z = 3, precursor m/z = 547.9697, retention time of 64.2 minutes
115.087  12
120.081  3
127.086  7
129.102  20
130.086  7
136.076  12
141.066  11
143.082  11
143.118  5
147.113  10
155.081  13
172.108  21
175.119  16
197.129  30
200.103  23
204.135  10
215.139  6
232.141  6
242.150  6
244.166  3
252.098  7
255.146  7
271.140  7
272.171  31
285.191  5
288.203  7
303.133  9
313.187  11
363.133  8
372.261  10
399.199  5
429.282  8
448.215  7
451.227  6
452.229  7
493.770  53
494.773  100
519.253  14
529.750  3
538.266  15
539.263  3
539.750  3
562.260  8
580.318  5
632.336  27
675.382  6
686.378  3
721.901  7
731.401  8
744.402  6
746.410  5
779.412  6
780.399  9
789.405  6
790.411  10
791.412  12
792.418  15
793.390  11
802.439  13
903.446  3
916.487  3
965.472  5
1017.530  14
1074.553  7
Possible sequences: {"[Carbamidomethyl]-AAAGALITNTNSQPKK": "70%"}
Ion assignments: y_1 147.11 | y_3 372.26 | y_7 802.44 | y_8 916.49 | y_9 1017.53 | y_13^2+ 686.38 | y_14^2+ 721.90 | b_2 200.10 | b_3 271.14 | b_5 399.20 | y_1-H2O 129.10 | y_1-NH3 130.09 | y_4-NH3^2+ 242.15 | a_2 172.11

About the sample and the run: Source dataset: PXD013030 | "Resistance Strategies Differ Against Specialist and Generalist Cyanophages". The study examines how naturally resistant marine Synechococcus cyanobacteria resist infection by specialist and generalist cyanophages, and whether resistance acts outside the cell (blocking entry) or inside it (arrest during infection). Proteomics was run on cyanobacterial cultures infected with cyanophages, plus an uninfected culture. The sample: organism: Synechococcus; treatment: cyanophage infection. Enzyme used for proteolysis: trypsin. Which instrument and fragmentation? Q Exactive and HCD.